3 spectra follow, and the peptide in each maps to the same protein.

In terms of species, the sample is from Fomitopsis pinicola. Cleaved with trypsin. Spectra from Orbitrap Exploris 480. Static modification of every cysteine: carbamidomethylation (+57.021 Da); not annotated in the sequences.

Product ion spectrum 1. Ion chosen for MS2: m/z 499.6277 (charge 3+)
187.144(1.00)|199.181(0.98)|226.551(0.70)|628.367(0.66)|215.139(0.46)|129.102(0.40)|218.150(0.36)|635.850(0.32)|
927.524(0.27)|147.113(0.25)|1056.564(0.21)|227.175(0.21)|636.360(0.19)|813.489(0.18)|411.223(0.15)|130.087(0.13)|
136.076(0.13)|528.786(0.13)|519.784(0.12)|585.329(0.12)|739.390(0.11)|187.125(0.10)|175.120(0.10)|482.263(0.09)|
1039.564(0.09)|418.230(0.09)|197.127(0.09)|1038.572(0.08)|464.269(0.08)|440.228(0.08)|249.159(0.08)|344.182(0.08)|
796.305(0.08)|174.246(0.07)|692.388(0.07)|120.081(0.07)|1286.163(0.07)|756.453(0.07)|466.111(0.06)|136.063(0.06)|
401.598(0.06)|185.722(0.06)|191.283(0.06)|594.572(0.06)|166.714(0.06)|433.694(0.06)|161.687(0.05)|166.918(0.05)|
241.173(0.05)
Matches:
* IITLENGKPLAEAK - 0.99
Fragment matches: [(187.144, "IT-28 internal"), (199.181, "a2"), (628.367, "y6"), (215.139, "IT internal"), (129.102, "y1-18"), (218.150, "y2"), (635.850, "y12(2+)"), (927.524, "y9"), (147.113, "y1"), (1056.564, "y10"), (227.175, "b2"), (813.489, "y8"), (411.223, "PLAE internal"), (130.087, "y1-17"), (528.786, "y10(2+)"), (519.784, "y10-18(2+)"), (585.329, "y11(2+)"), (482.263, "PLAEA internal"), (418.230, "y4"), (197.127, "IT-18 internal"), (1038.572, "y10-18"), (464.269, "y9(2+)"), (344.182, "TLE internal"), (692.388, "y13(2+)"), (756.453, "y7")]

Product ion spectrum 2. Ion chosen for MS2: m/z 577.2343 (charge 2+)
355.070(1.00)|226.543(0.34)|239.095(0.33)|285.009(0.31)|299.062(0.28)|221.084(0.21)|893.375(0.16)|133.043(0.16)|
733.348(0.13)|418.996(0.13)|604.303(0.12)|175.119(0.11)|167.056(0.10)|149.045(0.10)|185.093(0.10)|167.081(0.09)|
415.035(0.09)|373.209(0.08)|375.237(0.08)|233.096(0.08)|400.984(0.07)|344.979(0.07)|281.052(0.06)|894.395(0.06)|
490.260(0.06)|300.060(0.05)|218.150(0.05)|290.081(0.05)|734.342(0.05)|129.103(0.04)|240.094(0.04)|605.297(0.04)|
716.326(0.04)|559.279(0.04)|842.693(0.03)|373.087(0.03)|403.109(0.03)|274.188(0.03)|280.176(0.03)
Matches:
* EMCENDTVR - 0.99
Fragment matches: [(893.375, "y7"), (133.043, "imm. C(cam)"), (733.348, "y6"), (604.303, "y5"), (175.119, "y1"), (375.237, "y3"), (233.096, "a2"), (490.260, "y4"), (716.326, "y6-17"), (403.109, "b3-18"), (274.188, "y2")]

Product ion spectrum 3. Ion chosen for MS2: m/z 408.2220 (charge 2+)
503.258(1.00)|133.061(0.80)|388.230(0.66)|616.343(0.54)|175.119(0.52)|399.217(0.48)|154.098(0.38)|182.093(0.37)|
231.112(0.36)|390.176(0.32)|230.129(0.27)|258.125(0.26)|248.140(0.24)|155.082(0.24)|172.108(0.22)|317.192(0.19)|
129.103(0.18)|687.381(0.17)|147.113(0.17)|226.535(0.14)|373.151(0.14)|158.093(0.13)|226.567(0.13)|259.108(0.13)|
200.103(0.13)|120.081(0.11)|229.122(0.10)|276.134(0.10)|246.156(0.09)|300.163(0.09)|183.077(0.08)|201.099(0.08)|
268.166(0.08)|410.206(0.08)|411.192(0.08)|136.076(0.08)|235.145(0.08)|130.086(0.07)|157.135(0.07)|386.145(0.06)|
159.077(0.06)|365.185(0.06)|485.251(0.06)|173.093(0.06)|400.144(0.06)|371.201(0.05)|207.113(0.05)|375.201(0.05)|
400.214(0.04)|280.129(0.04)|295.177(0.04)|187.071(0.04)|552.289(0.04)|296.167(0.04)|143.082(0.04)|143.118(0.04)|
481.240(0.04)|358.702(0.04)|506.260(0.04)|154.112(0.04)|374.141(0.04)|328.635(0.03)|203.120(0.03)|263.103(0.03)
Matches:
* QAIDAAAR - 0.99
Fragment matches: [(503.258, "y5"), (388.230, "y4"), (616.343, "y6"), (175.119, "y1"), (399.217, "p-18(2+)"), (182.093, "b2-18"), (172.108, "a2"), (317.192, "y3"), (687.381, "y7"), (158.093, "y1-17"), (200.103, "b2"), (246.156, "y2"), (300.163, "y3-17"), (183.077, "b2-17"), (410.206, "b4-18"), (411.192, "b4-17"), (159.077, "DA-28 internal"), (485.251, "y5-18"), (371.201, "y4-17"), (295.177, "b3-18"), (187.071, "DA internal"), (143.082, "AA internal"), (481.240, "b5-18")]

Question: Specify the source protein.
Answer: Succinate-semialdehyde dehydrogenase (FOMPIDRAFT_1024502, S8FKC8, Fomitopsis schrenkii).

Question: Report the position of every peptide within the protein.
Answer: QAIDAAAR (94-101), IITLENGKPLAEAK (135-148), EMCENDTVR (263-271).

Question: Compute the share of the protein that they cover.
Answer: covered=31; length=526 residues; coverage=6%